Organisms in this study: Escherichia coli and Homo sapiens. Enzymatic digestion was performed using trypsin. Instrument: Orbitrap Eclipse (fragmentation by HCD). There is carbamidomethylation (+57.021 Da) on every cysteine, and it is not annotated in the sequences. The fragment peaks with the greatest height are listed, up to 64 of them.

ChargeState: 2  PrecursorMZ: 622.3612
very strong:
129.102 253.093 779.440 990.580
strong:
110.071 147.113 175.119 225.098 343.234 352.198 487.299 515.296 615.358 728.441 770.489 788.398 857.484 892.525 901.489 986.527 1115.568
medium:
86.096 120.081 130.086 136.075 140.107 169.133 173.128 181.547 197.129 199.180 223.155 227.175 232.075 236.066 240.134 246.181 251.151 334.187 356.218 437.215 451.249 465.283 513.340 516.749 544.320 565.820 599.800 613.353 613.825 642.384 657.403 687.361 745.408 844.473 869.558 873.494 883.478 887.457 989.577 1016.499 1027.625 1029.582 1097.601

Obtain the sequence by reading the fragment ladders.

Neutral mass 1242.708 Da (precursor m/z 622.3612, 2+).

From a start of water plus a proton (19.018), the y ions read from the C-terminal end:
y1 147.113: +128.095 = K
y2 246.181: +99.068 = V
y3 343.234: +97.053 = P
y5 513.340: +170.106 = perhaps A + V, or G + L/I (order unknown)
y6 642.384: +129.044 = E
y7 779.440: +137.056 = H
y8 892.525: +113.085 = L/I
y9 1029.582: +137.057 = H
Gap from the last y ion to MH+: 214.13 = perhaps L/I + T (order unknown)

For the b series, read from the N-terminus and start from a proton (1.007):
b 352.198: +351.191 = an unassigned stretch
b 465.283: +113.085 = L/I
b 788.398: +323.115 = an unassigned stretch
b 901.489: +113.091 = L/I
b 1097.601: +196.112 = perhaps P + V (order unknown)
Remainder from the last b ion to MH+ minus water: 128.10 = K

Across the two ladders, b 788.398 to the complement of y 513.340: 57.02 = G

Sequence with mass gaps: [gap 214.13]HLHEGLPVK. Any L could be I.

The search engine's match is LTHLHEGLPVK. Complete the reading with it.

LT weighs 214.132, for the gap of 214.13.
Whole peptide: calculated 1242.708 Da, measured 1242.708.

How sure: 99%
Assigned peaks: imm. L/I 86.096; imm. H 110.071; y1-H2O 129.102; y1-NH3 130.086; y1 147.113; b2-H2O 197.129; y2 246.181; b3-H2O 334.187; y3 343.234; b3 352.198; int LHEG 437.215; b8²⁺ 451.249; b4 465.283; y5 513.340; y9²⁺ 515.296; y10²⁺ 565.820; precursor-H2O²⁺ 613.353; y6 642.384; y7 779.440; b7 788.398; a8 873.494; b8-H2O 883.478; y8 892.525; b8 901.489; y9 1029.582; b10 1097.601
Probable co-eluting peptide: GCGTVLLSGPRK [z=2] - y5 544.320; y6 657.403; y7 770.489; y8 869.558; y10 1027.625